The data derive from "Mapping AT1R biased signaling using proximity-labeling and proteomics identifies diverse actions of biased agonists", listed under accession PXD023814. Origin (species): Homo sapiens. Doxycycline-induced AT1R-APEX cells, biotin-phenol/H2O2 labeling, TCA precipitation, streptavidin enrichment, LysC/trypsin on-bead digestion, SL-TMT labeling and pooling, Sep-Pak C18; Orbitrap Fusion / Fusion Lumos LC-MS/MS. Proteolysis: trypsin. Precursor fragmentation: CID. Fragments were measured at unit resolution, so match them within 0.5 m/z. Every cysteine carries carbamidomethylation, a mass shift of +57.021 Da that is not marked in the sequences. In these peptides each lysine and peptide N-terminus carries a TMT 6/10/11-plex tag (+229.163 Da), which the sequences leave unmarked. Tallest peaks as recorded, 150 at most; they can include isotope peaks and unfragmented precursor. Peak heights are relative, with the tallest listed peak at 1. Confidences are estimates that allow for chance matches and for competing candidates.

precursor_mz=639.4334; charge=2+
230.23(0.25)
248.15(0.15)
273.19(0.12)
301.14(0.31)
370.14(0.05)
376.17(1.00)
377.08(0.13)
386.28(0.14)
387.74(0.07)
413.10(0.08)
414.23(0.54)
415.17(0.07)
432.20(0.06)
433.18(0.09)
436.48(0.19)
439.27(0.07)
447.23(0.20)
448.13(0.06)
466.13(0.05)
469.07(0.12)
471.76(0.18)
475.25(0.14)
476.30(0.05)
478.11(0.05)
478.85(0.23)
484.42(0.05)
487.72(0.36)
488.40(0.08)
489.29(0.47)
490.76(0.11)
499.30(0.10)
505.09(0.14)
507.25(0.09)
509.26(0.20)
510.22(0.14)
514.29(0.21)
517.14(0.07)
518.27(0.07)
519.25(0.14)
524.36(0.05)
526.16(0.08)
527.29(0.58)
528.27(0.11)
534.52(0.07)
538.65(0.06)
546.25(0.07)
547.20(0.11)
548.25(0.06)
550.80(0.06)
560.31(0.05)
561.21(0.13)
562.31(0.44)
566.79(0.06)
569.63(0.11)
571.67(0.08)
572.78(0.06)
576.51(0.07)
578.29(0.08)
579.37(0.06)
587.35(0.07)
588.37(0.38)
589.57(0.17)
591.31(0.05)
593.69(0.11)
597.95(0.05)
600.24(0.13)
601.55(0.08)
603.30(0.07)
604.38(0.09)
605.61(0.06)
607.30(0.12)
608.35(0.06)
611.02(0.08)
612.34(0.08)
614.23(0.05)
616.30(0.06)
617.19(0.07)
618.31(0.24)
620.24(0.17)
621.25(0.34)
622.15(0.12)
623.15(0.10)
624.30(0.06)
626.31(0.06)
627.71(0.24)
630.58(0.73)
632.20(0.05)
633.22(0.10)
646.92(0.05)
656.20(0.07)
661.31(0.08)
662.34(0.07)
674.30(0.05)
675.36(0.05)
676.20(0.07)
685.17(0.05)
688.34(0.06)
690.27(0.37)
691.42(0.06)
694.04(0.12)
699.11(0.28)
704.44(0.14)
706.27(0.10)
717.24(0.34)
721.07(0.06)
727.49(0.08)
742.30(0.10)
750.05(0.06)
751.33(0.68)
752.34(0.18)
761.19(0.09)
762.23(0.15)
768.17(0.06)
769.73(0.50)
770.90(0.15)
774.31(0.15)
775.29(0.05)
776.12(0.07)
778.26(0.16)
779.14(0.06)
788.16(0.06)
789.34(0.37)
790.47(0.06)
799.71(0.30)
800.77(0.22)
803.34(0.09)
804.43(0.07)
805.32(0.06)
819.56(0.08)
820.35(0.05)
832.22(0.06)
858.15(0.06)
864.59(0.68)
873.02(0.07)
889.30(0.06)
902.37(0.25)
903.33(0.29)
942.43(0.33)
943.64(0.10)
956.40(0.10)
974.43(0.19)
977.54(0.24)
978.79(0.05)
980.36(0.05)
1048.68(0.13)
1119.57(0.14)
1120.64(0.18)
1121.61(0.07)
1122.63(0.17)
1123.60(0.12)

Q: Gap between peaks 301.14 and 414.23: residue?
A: They sit 113.09 apart, and that matches leucine or isoleucine (L/I) (residue mass 113.08).

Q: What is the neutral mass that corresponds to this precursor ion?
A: 1276.852 Da, i.e. (m/z − 1.00728) × 2.

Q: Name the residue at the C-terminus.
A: Lysine [K].

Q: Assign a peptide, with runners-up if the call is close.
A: AIIYVIK
Posterior probability: 99%

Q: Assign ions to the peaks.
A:
273.19 → a1
301.14 → b1
376.17 → y1
377.08 → y1 isotope
386.28 → a2
414.23 → b2
415.17 → b2 isotope
489.29 → y2
499.30 → a3
509.26 → b3-H2O
527.29 → b3
528.27 → b3 isotope
588.37 → y3
630.58 → parent-H2O++
690.27 → b4
691.42 → b4 isotope
751.33 → y4
752.34 → y4 isotope
789.34 → b5
790.47 → b5 isotope
864.59 → y5
977.54 → y6

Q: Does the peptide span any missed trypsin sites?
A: No.

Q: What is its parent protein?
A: Abl interactor 1 (ABI1, Q8IZP0), residues 471 to 477; number of other genes with the same peptide: 1.

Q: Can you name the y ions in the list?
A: y1, y2, y3, y4, y5 and y6.

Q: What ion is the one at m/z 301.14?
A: The ion b1 gives the peak at m/z 301.14; it corresponds to the first residue (A), charge 1+.